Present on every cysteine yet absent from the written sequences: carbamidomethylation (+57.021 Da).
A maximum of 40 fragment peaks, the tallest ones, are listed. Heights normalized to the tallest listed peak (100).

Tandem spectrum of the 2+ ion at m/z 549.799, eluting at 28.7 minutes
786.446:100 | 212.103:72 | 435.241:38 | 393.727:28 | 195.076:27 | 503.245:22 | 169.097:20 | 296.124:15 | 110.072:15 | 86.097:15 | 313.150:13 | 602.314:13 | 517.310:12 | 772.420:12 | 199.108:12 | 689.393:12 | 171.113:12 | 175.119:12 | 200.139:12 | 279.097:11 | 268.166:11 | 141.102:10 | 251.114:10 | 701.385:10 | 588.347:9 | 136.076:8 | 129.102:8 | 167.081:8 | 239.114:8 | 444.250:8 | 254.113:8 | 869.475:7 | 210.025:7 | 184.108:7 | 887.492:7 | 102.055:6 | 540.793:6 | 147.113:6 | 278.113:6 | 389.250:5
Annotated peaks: 86.097 immonium L/I, 171.113 internal PT-CO, 175.119 y1, 184.108 a2, 195.076 b2-NH3, 199.108 internal PT, 212.103 b2, 296.124 b3-NH3, 313.150 b3, 389.250 y3, 393.727 y7 2+, 435.241 y8-H2O 2+, 444.250 y8 2+, 517.310 y4, 540.793 precursor-H2O 2+, 588.347 y5, 689.393 y6, 786.446 y7, 869.475 y8-H2O, 887.492 y8
Likeliest peptide: NPTPTAQTLR
Est. probability: 99%
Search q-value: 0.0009; Organism: Porites lobata; Observed mass: 1097.583 Da

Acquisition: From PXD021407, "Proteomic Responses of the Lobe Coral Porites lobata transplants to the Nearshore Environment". The sample comes from Porites lobata. Experimental condition: material: coral fragment; extract: host S9 post-mitochondrial protein fraction, tryptic digest. The digestion used trypsin. The fragmentation method was HCD, and the measurements were made on Q Exactive.